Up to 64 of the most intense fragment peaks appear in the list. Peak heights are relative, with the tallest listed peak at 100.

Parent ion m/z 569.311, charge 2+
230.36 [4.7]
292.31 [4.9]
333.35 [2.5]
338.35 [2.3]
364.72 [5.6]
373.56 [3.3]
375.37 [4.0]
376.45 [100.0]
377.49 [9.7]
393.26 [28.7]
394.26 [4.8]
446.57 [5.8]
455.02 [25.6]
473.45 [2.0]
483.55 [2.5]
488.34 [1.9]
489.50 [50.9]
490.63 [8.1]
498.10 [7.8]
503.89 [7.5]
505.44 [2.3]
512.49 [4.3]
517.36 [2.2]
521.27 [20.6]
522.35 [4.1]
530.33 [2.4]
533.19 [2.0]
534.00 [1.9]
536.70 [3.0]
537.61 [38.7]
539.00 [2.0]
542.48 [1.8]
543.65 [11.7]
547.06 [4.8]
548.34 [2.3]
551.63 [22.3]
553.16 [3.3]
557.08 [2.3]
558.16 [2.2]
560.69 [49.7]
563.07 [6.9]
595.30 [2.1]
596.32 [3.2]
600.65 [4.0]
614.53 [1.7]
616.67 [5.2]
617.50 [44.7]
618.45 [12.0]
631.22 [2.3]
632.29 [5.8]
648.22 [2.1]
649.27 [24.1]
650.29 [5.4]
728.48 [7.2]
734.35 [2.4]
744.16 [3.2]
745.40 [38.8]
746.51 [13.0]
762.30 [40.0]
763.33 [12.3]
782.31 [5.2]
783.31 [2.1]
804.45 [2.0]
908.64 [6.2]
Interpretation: NDYQQLK(+229.16) (confidence 0.99)
Modifications: a TMT 6/10/11-plex tag on K7; Theoretical neutral mass: 1136.6029 Da; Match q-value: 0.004; Protein: Insulin-like growth factor 1 receptor (Igf1r, Q60751); Position in protein: 41-47; Order taken from the database: N1-D2
Labelled peaks: [(376.45, "y1"), (377.49, "y1 13C"), (393.26, "b3"), (394.26, "b3 13C"), (455.02, "y5 2+"), (489.50, "y2"), (490.63, "y2 13C"), (521.27, "b4"), (522.35, "b4 13C"), (560.69, "precursor-H2O 2+"), (617.50, "y3"), (618.45, "y3 13C"), (632.29, "b5-NH3"), (649.27, "b5"), (650.29, "b5 13C"), (728.48, "y4-NH3"), (745.40, "y4"), (746.51, "y4 13C"), (762.30, "b6"), (763.33, "b6 13C"), (908.64, "y5")]

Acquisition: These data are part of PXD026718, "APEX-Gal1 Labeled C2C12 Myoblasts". Organism: Mus musculus. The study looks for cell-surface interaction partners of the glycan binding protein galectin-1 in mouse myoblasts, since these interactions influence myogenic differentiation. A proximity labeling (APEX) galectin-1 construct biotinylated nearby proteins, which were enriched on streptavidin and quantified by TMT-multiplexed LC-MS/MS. Experimental condition: strain: C2C12; material: myoblast cells; treatment: APEX-galectin-1 proximity labeling; extract: streptavidin enrichment of biotinylated proteins. The proteins were cleaved with trypsin. Instrument: Orbitrap Fusion, CID. MS2 resolution: low (0.5 m/z tolerance).